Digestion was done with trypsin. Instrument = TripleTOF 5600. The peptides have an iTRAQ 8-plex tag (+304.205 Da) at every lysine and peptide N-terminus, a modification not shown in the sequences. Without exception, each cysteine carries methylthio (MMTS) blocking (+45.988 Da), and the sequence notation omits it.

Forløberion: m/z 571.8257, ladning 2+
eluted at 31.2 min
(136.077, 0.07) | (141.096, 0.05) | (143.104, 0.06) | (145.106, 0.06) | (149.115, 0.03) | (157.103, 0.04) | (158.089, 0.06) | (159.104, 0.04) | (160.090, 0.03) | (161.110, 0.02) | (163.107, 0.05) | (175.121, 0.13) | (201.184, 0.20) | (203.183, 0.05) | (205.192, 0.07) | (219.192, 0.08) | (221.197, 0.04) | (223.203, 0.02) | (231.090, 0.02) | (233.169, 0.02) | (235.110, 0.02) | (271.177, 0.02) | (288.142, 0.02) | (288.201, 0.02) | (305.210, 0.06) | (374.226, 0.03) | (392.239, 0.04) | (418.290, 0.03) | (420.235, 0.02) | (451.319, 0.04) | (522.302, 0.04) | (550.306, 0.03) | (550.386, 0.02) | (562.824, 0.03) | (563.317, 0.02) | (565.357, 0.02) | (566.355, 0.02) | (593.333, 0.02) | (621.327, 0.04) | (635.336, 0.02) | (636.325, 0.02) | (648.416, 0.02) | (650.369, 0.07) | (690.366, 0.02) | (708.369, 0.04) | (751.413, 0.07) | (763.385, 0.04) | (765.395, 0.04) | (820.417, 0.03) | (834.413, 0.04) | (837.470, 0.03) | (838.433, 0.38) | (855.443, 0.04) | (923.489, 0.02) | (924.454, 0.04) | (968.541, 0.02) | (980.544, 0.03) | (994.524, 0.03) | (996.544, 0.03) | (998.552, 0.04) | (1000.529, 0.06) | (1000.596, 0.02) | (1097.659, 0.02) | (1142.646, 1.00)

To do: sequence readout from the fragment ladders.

The precursor m/z of 571.8257 at charge 2+ translates to a neutral mass of 1141.637 Da.

The y series is read from the C-terminus and starts from water plus a proton (19.018):
y1 175.121: +156.103 = R
y2 288.201: +113.080 = L/I
y4 522.302: +234.101 = a gap that fits A + Y, or F + S, or H + P (order open)
y5 593.333: +71.031 = A
y6 650.369: +57.036 = G
y7 751.413: +101.044 = T
The last y ion falls 391.23 short of MH+, which corresponds to S with the terminal +304.21

b series, N-terminal residue first, counted from a proton (1.007):
b1 392.239: +391.232 = S with the terminal +304.21
b3 550.306: +158.067 = a gap that fits A + S, or G + T (order open)
b5 708.369: +158.063 = a gap that fits A + S, or G + T (order open)
b6 855.443: +147.074 = F
b7 968.541: +113.098 = L/I
How far from the last b ion to MH+ minus water? 156.09 = R

Across the two ladders, b 708.369 to the complement of y 522.302: 87.02 = S

Match = STGASFIR, mass (calc.) = 1141.640 Da. These steps cannot tell L from I.

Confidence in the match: 99%
Fragment matches: y1-NH3 = 158.089, y1 = 175.121, y2-NH3 = 271.177, y2 = 288.201, whole tag = 305.210, b1 = 392.239, y4 = 522.302, b3 = 550.306, parent-H2O^2+ = 562.824, parent-NH3^2+ = 563.317, y5 = 593.333, y6 = 650.369, b5-H2O = 690.366, b5 = 708.369, y7 = 751.413, b6 = 855.443, b7 = 968.541, parent = 1142.646